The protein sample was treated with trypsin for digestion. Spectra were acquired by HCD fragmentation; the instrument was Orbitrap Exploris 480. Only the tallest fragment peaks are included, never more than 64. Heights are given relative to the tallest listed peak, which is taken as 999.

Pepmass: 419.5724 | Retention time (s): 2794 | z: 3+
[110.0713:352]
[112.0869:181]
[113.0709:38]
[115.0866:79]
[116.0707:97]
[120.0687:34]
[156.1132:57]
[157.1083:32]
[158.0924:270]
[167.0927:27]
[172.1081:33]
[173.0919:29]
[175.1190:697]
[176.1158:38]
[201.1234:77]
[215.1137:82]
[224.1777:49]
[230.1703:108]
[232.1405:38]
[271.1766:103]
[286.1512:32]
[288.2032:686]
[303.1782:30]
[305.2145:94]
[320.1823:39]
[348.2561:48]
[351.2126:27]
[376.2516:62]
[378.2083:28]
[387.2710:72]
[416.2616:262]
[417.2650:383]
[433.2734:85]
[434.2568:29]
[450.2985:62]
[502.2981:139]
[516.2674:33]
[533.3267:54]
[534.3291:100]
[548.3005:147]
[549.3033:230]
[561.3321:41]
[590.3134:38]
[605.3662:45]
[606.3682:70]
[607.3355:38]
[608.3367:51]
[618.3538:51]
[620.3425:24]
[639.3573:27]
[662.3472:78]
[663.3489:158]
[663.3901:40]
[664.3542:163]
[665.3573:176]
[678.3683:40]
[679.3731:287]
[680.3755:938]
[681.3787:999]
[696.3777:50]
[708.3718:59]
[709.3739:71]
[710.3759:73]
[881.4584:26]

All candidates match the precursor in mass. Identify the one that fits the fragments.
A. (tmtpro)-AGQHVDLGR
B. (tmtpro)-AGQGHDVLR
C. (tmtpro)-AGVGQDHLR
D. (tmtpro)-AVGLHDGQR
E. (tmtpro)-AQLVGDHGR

The answer is B.

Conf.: confident
Peak annotations: 175.1190 -> y1, 288.2032 -> y2, 387.2710 -> y3, 502.2981 -> y4, 639.3573 -> y5, 320.1823 -> y5++, 696.3777 -> y6, 881.4584 -> y8, 376.2516 -> b1, 433.2734 -> b2, 561.3321 -> b3, 618.3538 -> b4, 378.2083 -> b5++, 157.1083 -> y1-H2O, 158.0924 -> y1-NH3, 271.1766 -> y2-NH3, 678.3683 -> y6-H2O, 348.2561 -> a1, 110.0713 -> imm. H, 112.0869 -> imm. R-NH3, 305.2145 -> intact tag